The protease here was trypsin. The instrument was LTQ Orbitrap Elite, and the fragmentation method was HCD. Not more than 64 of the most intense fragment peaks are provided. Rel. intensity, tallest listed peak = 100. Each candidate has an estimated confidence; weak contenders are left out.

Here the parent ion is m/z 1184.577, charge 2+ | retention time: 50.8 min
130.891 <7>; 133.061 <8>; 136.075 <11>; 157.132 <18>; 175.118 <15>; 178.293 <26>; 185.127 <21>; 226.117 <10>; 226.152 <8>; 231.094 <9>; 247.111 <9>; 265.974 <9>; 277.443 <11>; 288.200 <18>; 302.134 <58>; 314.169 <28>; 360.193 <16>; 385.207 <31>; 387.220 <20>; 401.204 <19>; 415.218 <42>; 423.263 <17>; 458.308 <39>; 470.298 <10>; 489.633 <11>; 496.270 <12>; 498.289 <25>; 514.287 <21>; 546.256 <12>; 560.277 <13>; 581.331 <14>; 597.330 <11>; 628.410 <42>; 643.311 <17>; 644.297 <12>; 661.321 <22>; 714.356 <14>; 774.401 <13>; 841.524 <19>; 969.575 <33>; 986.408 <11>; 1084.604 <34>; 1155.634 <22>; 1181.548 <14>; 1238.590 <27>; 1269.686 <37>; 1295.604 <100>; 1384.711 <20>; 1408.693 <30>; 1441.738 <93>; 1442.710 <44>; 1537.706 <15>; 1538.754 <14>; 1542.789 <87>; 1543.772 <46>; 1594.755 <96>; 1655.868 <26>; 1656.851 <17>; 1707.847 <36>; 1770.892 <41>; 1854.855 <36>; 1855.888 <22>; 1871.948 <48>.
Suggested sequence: TEAIVM(+15.99)IGEIGGSAEEEAAAYIK
Confidence in the match: near certain
Modifications: oxidation on M6; Formula: C102H166N24O38S; Intensity explained: 38%; Cleavages seen: 11 of 22; Observed mass: 2367.139 Da; Stretches of unproven order: T1-E2, G8-E9, S13-A20, Y21-K23
Labelled peaks: {"136.075": "immonium Y", "231.094": "b2", "302.134": "b3", "314.169": "internal EAI", "360.193": "internal IVM(+15.99)", "387.220": "a4", "415.218": "b4", "423.263": "y3", "496.270": "b5-H2O", "514.287": "b5", "643.311": "b6-H2O", "661.321": "b6", "774.401": "b7", "1181.548": "y11", "1238.590": "y12", "1295.604": "y13", "1408.693": "y14", "1594.755": "y16", "1707.847": "y17", "1854.855": "y18"}